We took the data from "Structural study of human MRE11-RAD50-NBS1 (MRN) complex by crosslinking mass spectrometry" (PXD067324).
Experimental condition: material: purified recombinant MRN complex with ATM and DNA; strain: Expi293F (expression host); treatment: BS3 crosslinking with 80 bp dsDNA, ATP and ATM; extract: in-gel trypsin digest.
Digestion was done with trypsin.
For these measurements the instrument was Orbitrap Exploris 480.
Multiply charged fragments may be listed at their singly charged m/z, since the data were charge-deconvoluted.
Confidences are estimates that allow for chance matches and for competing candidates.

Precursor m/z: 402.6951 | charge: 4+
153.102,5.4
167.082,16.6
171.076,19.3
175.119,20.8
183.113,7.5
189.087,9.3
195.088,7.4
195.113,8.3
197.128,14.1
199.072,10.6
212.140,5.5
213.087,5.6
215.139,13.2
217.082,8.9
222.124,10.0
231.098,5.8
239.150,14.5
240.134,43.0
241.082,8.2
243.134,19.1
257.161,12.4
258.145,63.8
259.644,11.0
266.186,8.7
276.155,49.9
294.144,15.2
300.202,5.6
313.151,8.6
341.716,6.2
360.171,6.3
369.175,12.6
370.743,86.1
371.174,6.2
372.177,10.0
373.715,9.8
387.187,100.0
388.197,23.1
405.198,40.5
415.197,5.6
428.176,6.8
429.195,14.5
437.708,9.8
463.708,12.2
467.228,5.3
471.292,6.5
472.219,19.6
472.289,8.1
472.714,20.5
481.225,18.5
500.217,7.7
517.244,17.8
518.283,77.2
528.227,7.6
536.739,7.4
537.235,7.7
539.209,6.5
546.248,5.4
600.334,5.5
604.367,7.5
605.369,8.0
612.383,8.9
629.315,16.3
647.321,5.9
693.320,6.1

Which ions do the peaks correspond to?
276.155: y(2), 405.198: y(3), 518.283: y(4), 259.644: y(4)^2, 647.321: y(5), 257.161: b(2), 388.197: b(3), 517.244: b(4), 437.708: b(7)^2, 481.225: b(8)^2, 258.145: y(2)-H2O, 387.187: y(3)-H2O, 629.315: y(5)-H2O, 239.150: b(2)-H2O, 240.134: b(2)-NH3, 371.174: b(3)-NH3, 500.217: b(4)-NH3, 372.177: b(6)-NH3^2, 429.195: b(7)-NH3^2, 472.219: b(8)-H2O^2, 472.714: b(8)-NH3^2, 536.739: b(9)-H2O^2, 537.235: b(9)-NH3^2, 189.087: internal SE-CO, 199.072: internal SE-H2O, 215.139: internal EL-CO, 217.082: internal SE, 243.134: internal EL

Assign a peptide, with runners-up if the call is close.
KQMEKDNSELEEK
Probability: 99%

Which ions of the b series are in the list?
b2, b3, b4, b7 and b8.